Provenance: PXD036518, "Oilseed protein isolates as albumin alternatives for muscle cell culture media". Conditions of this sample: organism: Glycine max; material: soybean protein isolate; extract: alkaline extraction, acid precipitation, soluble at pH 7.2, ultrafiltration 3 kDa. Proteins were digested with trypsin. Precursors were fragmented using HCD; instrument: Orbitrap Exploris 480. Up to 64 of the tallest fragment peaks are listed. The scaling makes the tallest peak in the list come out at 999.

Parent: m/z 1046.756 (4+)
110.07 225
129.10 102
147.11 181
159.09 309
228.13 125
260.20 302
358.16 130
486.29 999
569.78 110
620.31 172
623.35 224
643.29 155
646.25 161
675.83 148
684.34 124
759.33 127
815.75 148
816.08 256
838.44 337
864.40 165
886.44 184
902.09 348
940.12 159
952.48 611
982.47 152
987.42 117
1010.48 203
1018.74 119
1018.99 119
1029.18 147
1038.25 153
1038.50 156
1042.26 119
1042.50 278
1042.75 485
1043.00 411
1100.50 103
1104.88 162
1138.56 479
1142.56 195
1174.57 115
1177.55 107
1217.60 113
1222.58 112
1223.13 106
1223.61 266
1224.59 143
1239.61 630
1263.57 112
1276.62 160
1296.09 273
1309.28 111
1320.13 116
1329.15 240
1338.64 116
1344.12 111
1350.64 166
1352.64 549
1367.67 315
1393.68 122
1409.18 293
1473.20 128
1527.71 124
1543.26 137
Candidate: LN[+0.9840]EC[+57.0215]QLNNLNALEPDHRVESEGGLIQTWNSQHPELK (confidence 65%); LNEC[+57.0215]Q[+0.9840]LNNLNALEPDHRVESEGGLIQTWNSQHPELK (confidence 15%); something else (confidence 20%)
Positional isomers that this scan does not fully resolve.
Observed mass: 4182.995 Da
Peak identities (first sequence): 486.29 [y4], 1239.61 [y10], 952.48 [y8], 1352.64 [b24(2+)], 1042.75 [precursor-NH3(4+) M+1], 1138.56 [y9], 1043.00 [precursor-NH3(4+) M+2], 902.09 [b24(3+)], 838.44 [y7], 1367.67 [y11], 159.09 [immonium W], 260.20 [y2], 1409.18 [b25(2+)], 1042.50 [precursor-NH3(4+)], 1296.09 [b23(2+)], 816.08 [y21(3+) M+1], 1329.15 [y23(2+)], 110.07 [immonium H], 623.35 [y5], 1142.56 [y30(3+)], 886.44 [y23(3+)], 147.11 [y1], 620.31 [y10(2+)], 1350.64 [y11-NH3], 864.40 [b23(3+)], 646.25 [b5], 982.47 [b26(3+)], 675.83 [y11-NH3(2+)], 815.75 [y21(3+)], 358.16 [b3], 1473.20 [b26(2+)], 759.33 [b6], 228.13 [int. LN], 684.34 [y11(2+)], 1527.71 [b13], 1393.68 [y24(2+)], 1042.26 [precursor-H2O(4+)], 987.42 [b8], 1222.58 [y10-NH3], 1344.12 [b24-NH3(2+)], 569.78 [y9(2+)], 1100.50 [b9], 129.10 [y1-H2O]